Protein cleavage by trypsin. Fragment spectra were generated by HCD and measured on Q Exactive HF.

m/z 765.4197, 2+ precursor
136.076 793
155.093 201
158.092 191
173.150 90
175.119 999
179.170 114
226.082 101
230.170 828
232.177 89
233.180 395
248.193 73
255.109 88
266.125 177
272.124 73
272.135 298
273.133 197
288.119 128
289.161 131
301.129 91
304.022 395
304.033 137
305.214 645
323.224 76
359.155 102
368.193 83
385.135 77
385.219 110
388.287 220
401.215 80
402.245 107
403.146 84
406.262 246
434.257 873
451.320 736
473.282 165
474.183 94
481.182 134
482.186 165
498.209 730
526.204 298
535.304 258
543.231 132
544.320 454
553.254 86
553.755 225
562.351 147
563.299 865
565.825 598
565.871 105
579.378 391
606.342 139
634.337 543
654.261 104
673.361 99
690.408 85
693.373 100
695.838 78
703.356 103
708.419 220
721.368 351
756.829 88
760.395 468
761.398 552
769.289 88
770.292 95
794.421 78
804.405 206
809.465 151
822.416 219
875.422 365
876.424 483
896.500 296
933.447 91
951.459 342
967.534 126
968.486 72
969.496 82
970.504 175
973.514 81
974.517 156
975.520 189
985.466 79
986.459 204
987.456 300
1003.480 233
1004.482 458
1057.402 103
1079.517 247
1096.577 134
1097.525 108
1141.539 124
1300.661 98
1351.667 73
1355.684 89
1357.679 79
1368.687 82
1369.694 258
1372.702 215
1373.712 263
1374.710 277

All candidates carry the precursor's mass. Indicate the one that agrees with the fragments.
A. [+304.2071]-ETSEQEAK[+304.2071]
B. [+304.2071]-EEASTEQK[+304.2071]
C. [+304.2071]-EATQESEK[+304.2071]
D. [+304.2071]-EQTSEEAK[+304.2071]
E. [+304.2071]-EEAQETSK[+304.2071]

[+304.2071]-EEASTEQK[+304.2071], candidate B. The number of matched b and y ions is 5 for A, 14 for B, 5 for C, 4 for D and 8 for E.

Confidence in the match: 99%
Explained peaks: int EAS at 288.119; cleaved tag at 305.214; int TEQ at 359.155; a1 at 406.262; b1 at 434.257; y1 at 451.320; a2 at 535.304; y2-NH3 at 562.351; b2 at 563.299; y2 at 579.378; a3 at 606.342; b3 at 634.337; y3-H2O at 690.408; a4 at 693.373; b4-H2O at 703.356; y3 at 708.419; b4 at 721.368; a5 at 794.421; b5-H2O at 804.405; y4 at 809.465; b5 at 822.416; y5 at 896.500; b6-H2O at 933.447; b6 at 951.459; y6 at 967.534; b7 at 1079.517; y7 at 1096.577